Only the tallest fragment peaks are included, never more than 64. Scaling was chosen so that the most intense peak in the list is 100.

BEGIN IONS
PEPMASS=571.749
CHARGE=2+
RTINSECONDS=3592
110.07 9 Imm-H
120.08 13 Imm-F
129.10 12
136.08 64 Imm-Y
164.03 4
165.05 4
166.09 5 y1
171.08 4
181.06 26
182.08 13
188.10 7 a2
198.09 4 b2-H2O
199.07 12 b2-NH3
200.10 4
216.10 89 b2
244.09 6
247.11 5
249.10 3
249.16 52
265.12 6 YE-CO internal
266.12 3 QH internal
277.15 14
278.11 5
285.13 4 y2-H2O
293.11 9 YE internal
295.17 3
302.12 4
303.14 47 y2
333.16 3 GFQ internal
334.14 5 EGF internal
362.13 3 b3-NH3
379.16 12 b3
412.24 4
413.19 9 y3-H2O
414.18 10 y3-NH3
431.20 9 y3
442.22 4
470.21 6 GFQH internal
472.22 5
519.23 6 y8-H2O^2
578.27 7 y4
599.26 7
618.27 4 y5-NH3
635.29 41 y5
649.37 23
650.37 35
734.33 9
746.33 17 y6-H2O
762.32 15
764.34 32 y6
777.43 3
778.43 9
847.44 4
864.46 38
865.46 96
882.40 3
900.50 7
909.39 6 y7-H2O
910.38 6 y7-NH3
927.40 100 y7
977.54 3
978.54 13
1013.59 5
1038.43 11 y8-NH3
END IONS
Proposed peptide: SQYEGFQHF
Confidence: near certain
Calculated mass: 1141.4829 Da; Share of listed intensity explained: 56%; Taxon: Homo sapiens; Measured neutral mass: 1141.483 Da; Order not fixed by the main ion series: S1-Q2

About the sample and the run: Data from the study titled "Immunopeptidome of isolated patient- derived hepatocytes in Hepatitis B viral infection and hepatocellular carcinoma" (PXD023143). The analysed material came from Homo sapiens. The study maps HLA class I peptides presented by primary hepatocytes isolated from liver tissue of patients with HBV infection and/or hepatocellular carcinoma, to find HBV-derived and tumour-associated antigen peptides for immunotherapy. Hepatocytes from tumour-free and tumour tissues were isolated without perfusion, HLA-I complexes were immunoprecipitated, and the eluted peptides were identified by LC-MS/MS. Recorded for this sample: extract: HLA-I bound peptides (immunoprecipitation). No protease step here; the peptides were measured undigested. Spectra were recorded on Orbitrap Fusion Lumos using HCD fragmentation.